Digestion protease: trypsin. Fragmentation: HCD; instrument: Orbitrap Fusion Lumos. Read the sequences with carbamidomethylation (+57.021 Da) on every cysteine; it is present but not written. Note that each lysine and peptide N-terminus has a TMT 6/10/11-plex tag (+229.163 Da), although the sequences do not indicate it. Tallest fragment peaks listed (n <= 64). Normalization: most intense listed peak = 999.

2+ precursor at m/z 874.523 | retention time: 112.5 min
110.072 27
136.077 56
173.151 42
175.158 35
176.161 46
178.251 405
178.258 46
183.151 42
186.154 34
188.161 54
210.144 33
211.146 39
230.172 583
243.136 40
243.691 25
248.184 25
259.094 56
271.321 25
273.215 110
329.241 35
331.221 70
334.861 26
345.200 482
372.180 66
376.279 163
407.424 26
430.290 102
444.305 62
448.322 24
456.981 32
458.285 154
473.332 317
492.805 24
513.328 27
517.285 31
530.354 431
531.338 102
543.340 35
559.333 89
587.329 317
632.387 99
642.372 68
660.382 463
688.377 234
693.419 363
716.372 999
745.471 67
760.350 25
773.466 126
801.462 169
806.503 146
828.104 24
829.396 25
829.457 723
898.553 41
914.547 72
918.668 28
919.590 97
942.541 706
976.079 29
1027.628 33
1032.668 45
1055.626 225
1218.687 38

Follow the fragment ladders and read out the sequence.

Precursor m/z 874.523, charge 2+, neutral mass 1747.031 Da.

y ladder (C-terminus first), start = water + proton (19.018):
y1 376.279: +357.261 = K(+229.16)
y2 473.332: +97.053 = P
y3 530.354: +57.022 = G
y4 693.419: +163.065 = Y
y5 806.503: +113.084 = L/I
y6 919.590: +113.087 = L/I
y7 1032.668: +113.078 = L/I
From the last y ion up to MH+: 715.37 = unidentified residues

b ladder, starting at 1.007 for a proton, read from the N-terminus:
b1 345.200: +344.193 = D with the terminal +229.16
b2 458.285: +113.085 = L/I
b3 587.329: +129.044 = E
b4 716.372: +129.043 = E
b5 829.457: +113.085 = L/I
b6 942.541: +113.084 = L/I
b7 1055.626: +113.085 = L/I
b8 1218.687: +163.061 = Y
Last b ion to MH+ minus water: 511.34 = unidentified residues

The peptide comes out as DIEEILIYGPK, calculated mass 1747.017 Da. The ladders do not distinguish L from I.

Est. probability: 99%
What each peak is:
  136.08 imm(Y)
  230.17 cleaved tag
  243.14 IE internal
  259.09 EE internal
  345.20 b1
  372.18 IEE internal
  376.28 y1
  430.29 a2
  458.29 b2
  473.33 y2
  513.33 y3-NH3
  530.35 y3
  559.33 a3
  587.33 b3
  688.38 a4
  693.42 y4
  716.37 b4
  801.46 a5
  806.50 y5
  829.46 b5
  914.55 a6
  919.59 y6
  942.54 b6
  1027.63 a7
  1032.67 y7
  1055.63 b7
  1218.69 b8